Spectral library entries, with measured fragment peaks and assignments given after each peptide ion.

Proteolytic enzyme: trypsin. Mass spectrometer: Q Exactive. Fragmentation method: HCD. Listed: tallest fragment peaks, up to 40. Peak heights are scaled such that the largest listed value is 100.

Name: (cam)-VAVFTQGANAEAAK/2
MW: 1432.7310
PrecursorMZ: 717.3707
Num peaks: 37
120.0806 8 immonium F
129.1020 84 a1
130.0860 1 y1-NH3
143.1174 1
147.1125 5 y1
183.1120 3
200.1391 73 a2
218.1488 4 y2
219.1488 3 int. VF-CO
228.1338 100 b2
230.1127 1 int. TQ
247.1426 4 int. VF
249.1228 3 int. FT
289.1870 6 y3
315.1300 1 int. NAE
327.2022 32 b3
418.2271 4 y4
425.1723 1
474.2675 2 b4
489.2640 2 y5
557.3087 1 b5-H2O
603.3082 4 y6
674.3558 2 y7
731.3690 14 y8
841.4117 1 y9-H2O
842.4004 7 y9-NH3
859.4267 6 y9
960.4738 17 y10
1090.5294 2 y11-NH3
1107.5450 20 y11
1109.5273 3
1189.5620 1 y12-NH3
1190.5853 1
1206.6061 17 y12
1208.6031 3
1277.6328 3 y13
1278.6547 1
ID confidence: 85%